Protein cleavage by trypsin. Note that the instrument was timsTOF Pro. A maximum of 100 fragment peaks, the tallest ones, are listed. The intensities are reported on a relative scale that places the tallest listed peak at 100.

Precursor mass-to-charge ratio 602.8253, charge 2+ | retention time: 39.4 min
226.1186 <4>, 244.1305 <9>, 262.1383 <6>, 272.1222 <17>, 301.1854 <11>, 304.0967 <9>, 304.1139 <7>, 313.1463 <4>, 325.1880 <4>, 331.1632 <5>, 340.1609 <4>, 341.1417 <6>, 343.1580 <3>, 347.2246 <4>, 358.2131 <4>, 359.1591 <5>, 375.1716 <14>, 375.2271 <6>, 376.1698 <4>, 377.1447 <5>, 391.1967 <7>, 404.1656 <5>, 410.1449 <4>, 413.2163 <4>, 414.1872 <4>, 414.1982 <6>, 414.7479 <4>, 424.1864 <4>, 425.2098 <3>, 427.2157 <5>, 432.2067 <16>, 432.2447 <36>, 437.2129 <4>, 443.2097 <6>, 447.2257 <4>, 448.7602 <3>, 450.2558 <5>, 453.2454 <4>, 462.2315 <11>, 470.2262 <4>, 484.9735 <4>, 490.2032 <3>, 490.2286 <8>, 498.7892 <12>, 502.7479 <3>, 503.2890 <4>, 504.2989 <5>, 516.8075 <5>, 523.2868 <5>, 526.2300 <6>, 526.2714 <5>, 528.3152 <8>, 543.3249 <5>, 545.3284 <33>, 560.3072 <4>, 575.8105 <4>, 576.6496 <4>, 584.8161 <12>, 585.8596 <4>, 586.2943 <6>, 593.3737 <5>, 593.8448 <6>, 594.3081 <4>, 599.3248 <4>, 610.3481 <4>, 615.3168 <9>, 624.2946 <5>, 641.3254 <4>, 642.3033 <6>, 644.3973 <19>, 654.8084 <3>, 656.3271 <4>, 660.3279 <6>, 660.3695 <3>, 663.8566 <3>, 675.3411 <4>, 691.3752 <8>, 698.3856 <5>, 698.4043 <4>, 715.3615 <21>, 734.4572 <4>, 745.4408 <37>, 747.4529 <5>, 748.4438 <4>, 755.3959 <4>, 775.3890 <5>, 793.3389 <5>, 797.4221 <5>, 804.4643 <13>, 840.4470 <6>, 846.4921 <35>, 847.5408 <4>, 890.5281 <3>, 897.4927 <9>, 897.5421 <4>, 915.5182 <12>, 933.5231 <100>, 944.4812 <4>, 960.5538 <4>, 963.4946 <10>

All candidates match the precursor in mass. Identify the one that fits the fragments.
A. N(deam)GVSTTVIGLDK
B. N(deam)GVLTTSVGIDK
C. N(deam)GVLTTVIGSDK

N(deam)GVSTTVIGLDK (A).

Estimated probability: 0.98
Marked peaks:
  262.1383 y2+ +DK
  375.2271 y3+ +L
  432.2447 y4+ +G
  545.3284 y5+ +I
  644.3973 y6+ +V
  745.4408 y7+ +T
  846.4921 y8+ +T
  933.5231 y9+ +S
  516.8075 y10++ +V
  272.1222 b3+ +N(deam)GV
  359.1591 b4+ +S
  660.3279 b7+ +TTV
  414.7479 y8-H2O++
  915.5182 y9-H2O+
  341.1417 b4-H2O+
  642.3033 b7-H2O+
  755.3959 b8-H2O+
  244.1305 a3+
  331.1632 a4+
  594.3081 parent-NH3++